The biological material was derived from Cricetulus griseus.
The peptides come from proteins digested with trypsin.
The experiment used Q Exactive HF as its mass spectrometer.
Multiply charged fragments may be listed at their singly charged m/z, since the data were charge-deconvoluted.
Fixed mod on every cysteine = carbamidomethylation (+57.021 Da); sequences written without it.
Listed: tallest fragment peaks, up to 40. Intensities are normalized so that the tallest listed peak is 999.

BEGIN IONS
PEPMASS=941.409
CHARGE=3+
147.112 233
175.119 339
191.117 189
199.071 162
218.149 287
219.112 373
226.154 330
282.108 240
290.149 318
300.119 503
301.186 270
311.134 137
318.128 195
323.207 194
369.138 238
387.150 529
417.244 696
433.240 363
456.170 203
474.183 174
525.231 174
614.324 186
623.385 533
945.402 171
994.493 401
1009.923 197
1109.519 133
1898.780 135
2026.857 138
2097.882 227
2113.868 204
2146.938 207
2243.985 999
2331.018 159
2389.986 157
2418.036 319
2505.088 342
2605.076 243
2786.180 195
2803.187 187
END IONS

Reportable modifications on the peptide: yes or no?
Affirmative: acetylation on the N-terminus.

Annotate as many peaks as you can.
y1 +K (147.112), y2 +A (218.149), y4 +SQ (433.240), y8 (994.493), y9 +D (1109.519), y15++ (945.402), y16++ +E (1009.923), y17 +K (2146.938), y18 +P (2243.985), y19 +S (2331.018), y20 +S (2418.036), y21 +S (2505.088), b3 +[+42.0106]-SST (318.128), b18 (2113.868), b20 +FE (2389.986), b22 +SQ (2605.076), b2-H2O (199.071), b3-H2O (300.119), b4-H2O (387.150), b5-H2O (474.183), int PK (226.154)

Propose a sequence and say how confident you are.
[+42.0106]-SSTSSSPKEETYEEEDREFESQAK
Reliability: 0.99
Not ruled out: nothing close

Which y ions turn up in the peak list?
y1, y2, y4, y8, y9, y15, y16, y17, y18, y19, y20 and y21.

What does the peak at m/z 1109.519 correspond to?
m/z 1109.519 corresponds to y9, i.e. the last 9 residues (DREFESQAK), charge 1+.

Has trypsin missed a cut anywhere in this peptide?
It contains 2, located after K8 and R17.